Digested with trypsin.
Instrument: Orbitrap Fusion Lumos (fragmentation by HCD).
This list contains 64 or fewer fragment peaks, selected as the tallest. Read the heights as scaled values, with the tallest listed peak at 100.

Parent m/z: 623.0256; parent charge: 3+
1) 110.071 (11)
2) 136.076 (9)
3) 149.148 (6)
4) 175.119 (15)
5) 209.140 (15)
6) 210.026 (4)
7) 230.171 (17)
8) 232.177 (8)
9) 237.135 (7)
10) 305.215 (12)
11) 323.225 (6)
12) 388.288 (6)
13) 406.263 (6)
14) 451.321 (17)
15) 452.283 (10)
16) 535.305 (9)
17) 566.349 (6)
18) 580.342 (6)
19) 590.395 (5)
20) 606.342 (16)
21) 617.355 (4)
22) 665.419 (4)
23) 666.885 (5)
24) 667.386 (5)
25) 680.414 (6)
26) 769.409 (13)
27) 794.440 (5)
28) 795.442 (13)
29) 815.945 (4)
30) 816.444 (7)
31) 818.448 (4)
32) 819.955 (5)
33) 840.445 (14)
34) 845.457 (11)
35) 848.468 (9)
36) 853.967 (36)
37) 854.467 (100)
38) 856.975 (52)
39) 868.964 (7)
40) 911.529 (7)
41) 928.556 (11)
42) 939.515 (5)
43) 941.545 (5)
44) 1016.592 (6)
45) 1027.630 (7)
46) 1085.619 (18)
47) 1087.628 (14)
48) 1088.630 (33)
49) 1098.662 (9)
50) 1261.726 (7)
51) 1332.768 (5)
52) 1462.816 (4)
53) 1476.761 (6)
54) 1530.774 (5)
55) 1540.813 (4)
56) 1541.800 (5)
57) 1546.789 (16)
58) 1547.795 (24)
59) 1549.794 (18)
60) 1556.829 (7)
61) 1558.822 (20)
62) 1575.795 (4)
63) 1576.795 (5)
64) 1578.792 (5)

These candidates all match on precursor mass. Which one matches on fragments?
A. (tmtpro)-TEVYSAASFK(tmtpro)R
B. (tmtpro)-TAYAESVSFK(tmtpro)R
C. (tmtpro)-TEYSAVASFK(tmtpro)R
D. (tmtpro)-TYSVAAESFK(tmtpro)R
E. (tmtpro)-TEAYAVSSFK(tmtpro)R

Candidate E. Count of matched b and y ions: 6 for A, 4 for B, 5 for C, 2 for D and 13 for E.

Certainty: 0.99
Assignments: y1 at 175.119, y5 at 928.556, y6 at 1027.630, y7 at 1098.662, y8 at 1261.726, y9 at 1332.768, y9²⁺ at 666.885, b1 at 406.263, b2 at 535.305, b3 at 606.342, b4 at 769.409, b5 at 840.445, b6 at 939.515, y2-NH3 at 590.395, y5-NH3 at 911.529, parent-NH3³⁺ at 617.355, imm Y at 136.076, intact tag at 305.215, y9²⁺+i at 667.386